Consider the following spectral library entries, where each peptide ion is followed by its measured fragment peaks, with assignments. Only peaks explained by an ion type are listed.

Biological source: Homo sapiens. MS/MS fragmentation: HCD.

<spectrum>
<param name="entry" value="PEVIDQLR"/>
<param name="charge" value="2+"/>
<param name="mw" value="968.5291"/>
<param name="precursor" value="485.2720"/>
<mz>158.092 175.119 185.165 199.108 201.123 213.159 227.103 229.118 244.092 271.176 288.203 326.171 357.177 398.252 399.239 416.262 456.245 476.267 476.768 514.261 531.289 554.284 644.373 726.420 743.441 854.474 872.483</mz>
<intensity>4 15 1 55 2 1 73 2 3 2 2 20 5 2 4 37 2 1 1 4 29 2 60 2 100 12 63</intensity>
<label>"y_1-NH3" "y_1" "int(VI-CO)" "a_2" "int(EV-CO)" "int(VI)" "b_2" "int(EV)" "int(DQ)" "y_2-NH3" "y_2" "b_3" "int(IDQ)" "y_3-H2O" "y_3-NH3" "y_3" "int(VIDQ)" "prec-H2O 2+" "prec-H2O 2+ isotope" "y_4-NH3" "y_4" "b_5" "y_5" "y_6-NH3" "y_6" "y_7-H2O" "y_7"</label>
</spectrum>
Posterior probability: 0.99

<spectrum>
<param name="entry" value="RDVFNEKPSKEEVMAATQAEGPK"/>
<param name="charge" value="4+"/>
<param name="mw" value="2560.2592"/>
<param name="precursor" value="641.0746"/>
<mz>120.082 129.103 147.113 155.082 175.091 203.086 226.156 230.115 244.167 255.110 259.093 272.136 301.188 313.189 343.210 354.178 365.693 371.205 392.202 412.222 430.232 436.718 442.231 490.281 493.756 501.270 518.275 520.273 571.275 601.322 612.304 615.290 629.329 632.317 656.837 665.844 670.342 712.360 721.364 730.375 733.366 743.354 744.336 761.361 770.890 771.392 779.900 780.401 783.401 801.412 836.918 845.424 854.440 872.448 880.945 881.448 889.455 985.485 1003.491 1102.557 1231.596</mz>
<intensity>12 76 6 6 8 6 8 7 13 5 4 20 72 15 4 4 5 27 6 10 19 6 6 12 5 47 40 6 10 11 25 8 32 53 9 8 18 7 6 94 38 6 15 100 4 5 21 24 14 93 10 8 19 100 5 6 45 7 41 7 4</intensity>
<label>"immonium F" "y_1-H2O" "y_1" "int(GP)" "int(MA-CO)" "int(MA)" "y_2-H2O" "int(TQ)" "y_2" "b_2-NH3" "int(EE)" "b_2" "y_3" "int(KPS)" "a_3" "b_3-NH3" "y_7 2+" "b_3" "y_8-H2O 2+" "y_4-H2O" "y_4" "b_7-NH3 2+" "int(EKPS)" "a_4" "b_8 2+" "y_5" "b_4" "b_13 3+" "int(PSKEE)" "b_10 2+" "y_6-NH3" "b_5-NH3" "y_6" "b_5" "b_11-H2O 2+" "b_11 2+" "int(PSKEEV)" "y_7-H2O" "b_12-H2O 2+" "y_7" "a_6" "b_6-H2O" "b_6-NH3" "b_6" "b_13-H2O 2+" "b_13-NH3 2+" "b_13 2+" "b_13 2+ isotope" "y_8-H2O" "y_8" "y_16 2+" "b_14 2+" "y_9-H2O" "y_9" "b_15 2+" "b_15 2+ isotope" "b_7" "y_10-H2O" "y_10" "y_11" "y_12"</label>
</spectrum>
Posterior probability: 0.99

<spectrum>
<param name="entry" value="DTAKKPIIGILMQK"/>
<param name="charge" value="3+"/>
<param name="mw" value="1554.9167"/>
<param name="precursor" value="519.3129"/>
<mz>129.102 130.086 147.112 189.087 199.071 217.081 257.160 258.144 270.108 275.171 284.196 288.119 324.227 339.238 368.720 373.188 389.184 397.279 406.210 415.236 452.321 467.335 480.968 502.271 526.296 544.307 570.860 632.376 689.400 736.433 754.444 802.483 1012.615 1037.630</mz>
<intensity>100 19 20 62 28 28 12 27 14 21 28 2 5 9 6 7 2 2 33 7 5 7 2 2 4 5 6 8 67 5 8 27 15 4</intensity>
<label>"y_1-H2O" "y_1-NH3" "y_1" "a_2" "b_2-H2O" "b_2" "y_2-H2O" "y_2-NH3" "b_3-H2O" "y_2" "int(IIG)" "b_3" "int(PII)" "int(KPI)" "b_7-H2O 2+" "int(LMQ)" "y_3-NH3" "int(IIGI)" "y_3" "int(GILM)" "int(KPII)" "int(KKPI)" "y_13 3+" "y_4-NH3" "b_5-H2O" "b_5" "y_10 2+" "y_5" "y_6" "b_7-H2O" "b_7" "y_7" "y_9" "b_10"</label>
</spectrum>
Posterior probability: 0.99